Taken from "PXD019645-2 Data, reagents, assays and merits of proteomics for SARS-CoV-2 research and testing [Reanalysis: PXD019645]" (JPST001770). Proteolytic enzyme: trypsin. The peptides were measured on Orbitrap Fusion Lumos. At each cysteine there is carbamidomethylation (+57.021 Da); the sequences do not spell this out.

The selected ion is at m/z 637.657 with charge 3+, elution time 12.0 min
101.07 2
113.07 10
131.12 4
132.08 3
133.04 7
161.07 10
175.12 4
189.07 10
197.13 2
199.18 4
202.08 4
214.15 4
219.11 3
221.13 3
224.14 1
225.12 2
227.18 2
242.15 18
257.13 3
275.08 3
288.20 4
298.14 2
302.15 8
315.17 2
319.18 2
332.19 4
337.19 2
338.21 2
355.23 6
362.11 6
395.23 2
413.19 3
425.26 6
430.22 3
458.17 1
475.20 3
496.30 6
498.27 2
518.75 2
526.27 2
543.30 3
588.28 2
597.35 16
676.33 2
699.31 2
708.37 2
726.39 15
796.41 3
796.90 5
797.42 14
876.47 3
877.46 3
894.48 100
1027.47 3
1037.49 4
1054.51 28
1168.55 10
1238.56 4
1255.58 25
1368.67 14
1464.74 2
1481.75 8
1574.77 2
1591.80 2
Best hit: GMLQLLSNCPAETAHLR (99%)
Formula: C80H135N25O25S2
Calculated mass: 1909.9502 Da
Matched intensity: 88%
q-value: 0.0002
Observed mass: 1909.949 Da
Ions assigned: y8 = 894.48, y9 = 1054.51, y11 = 1255.58, internal-LQ = 242.15, y5 = 597.35, y6 = 726.39, y7 = 797.42, y12 = 1368.67, y10 = 1168.55, b2 = 189.07, a2 = 161.07, b3 = 302.15, y13 = 1481.75, imm C(cam) = 133.04, y4 = 496.30, y3 = 425.26, internal-LQL = 355.23, internal-SNC = 362.11, y14-NH3(2+) = 796.90, internal-LQ-CO = 214.15, y9-NH3 = 1037.49, y2 = 288.20, internal-SN = 202.08, y1 = 175.12, internal-LL-CO = 199.18, y11-NH3 = 1238.56, b5 = 543.30, y8-H2O = 876.47, internal-NC = 275.08, y14-H2O(2+) = 796.41, b4 = 430.22, y8-NH3 = 877.46, b4-NH3 = 413.19, internal-LSNC = 475.20, internal-LL = 227.18, y13-NH3 = 1464.74, y9-H2O(2+) = 518.75, y12-NH3(2+) = 676.33, internal-LSN = 315.17, y6-H2O = 708.37, y14-H2O = 1591.80, imm Q = 101.07, b5-NH3 = 526.27, internal-PAE = 298.14, internal-CPAE = 458.17